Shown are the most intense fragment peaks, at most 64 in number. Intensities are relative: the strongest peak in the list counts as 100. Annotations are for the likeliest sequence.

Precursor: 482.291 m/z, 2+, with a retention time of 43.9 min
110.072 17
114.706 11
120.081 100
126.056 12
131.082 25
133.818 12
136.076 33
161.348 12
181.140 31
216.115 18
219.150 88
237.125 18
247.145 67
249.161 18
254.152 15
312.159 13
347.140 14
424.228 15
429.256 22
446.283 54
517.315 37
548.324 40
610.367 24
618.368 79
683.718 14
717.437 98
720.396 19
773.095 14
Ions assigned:
mz,ion
181.140,y1
446.283,y4
517.315,y5
618.368,y6
717.437,y7
247.145,b2
219.150,a2
120.081,imm. F
Peptide candidates: {"FVVTAPPAR[Label:13C(6)]": 0.99}
Modifications: a heavy SILAC label on R9
Explained intensity: 60%
Cleavages seen: 5 of 8
Protein: CGG triplet repeat-binding protein 1 (CGGBP1, Q9UFW8)
Position in protein: 4-12
Species: Homo sapiens

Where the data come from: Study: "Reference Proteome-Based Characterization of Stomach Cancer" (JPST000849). Sample origin: Homo sapiens. Sample conditions: strain: MKN-74; material: cells; health: stomach cancer; fraction: fraction 7. Proteolysis was carried out with trypsin. The mass spectrometer used was Q Exactive, with HCD as the fragmentation method.